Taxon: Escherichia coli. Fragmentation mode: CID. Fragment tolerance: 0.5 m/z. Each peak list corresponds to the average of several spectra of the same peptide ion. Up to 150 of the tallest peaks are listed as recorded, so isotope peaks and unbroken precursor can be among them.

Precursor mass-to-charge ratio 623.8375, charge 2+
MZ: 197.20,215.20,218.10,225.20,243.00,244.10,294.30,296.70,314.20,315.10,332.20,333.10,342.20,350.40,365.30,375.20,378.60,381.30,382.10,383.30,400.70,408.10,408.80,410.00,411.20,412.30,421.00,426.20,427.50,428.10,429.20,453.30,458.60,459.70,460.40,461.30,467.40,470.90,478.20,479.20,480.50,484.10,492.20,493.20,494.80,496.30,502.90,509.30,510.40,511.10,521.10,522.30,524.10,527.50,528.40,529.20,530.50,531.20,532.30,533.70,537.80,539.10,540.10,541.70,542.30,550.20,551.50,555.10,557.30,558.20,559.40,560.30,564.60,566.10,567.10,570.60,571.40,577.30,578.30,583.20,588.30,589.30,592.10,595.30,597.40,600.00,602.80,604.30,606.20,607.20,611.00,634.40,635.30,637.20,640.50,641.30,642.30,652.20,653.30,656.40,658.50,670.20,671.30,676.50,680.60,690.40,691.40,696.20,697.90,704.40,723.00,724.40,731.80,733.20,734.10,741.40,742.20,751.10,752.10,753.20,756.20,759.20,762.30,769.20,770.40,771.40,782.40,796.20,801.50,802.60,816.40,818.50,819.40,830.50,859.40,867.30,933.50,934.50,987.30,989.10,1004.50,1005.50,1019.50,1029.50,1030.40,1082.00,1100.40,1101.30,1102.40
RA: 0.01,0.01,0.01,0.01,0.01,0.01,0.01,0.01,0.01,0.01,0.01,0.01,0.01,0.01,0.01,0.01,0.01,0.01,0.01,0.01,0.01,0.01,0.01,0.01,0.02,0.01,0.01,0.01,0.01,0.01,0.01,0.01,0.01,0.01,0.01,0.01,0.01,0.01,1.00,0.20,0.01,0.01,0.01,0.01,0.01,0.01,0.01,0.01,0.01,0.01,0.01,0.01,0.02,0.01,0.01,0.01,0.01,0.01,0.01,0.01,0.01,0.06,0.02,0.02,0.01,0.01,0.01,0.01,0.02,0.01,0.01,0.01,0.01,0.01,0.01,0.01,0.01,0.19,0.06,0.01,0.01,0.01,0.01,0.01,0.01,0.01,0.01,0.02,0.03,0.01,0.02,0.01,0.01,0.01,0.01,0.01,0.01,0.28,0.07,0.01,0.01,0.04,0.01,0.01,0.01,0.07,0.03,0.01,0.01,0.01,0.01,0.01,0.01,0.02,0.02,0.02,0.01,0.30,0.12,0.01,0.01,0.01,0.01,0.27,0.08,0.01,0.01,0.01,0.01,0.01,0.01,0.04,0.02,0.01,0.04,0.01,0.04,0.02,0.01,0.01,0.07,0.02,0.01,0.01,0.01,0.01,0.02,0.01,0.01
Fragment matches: b4-H2O (411.20); b4-H2O+i (412.30); y4 (478.20); y4+i (479.20); b5-H2O (539.10); b5-H2O+i (540.10); y5 (577.30); y5+i (578.30); b6-H2O (652.20); b6 (670.20); b6+i (671.30); y6 (690.40); y6+i (691.40); b7 (769.20); y7 (818.50); y7+i (819.40); y8 (933.50); y8+i (934.50); y9 (1004.50); y9+i (1005.50)
Top candidate: ELADQLVPYAK [very high, 99%]
Modifications: none | Formula: C57H91N13O18 | Calculated monoisotopic mass: 1245.6605 Da | Intensity explained: 62% | Source protein: 1,4-alpha-glucan branching enzyme GlgB (glgB, P07762) | Protein positions: 267-277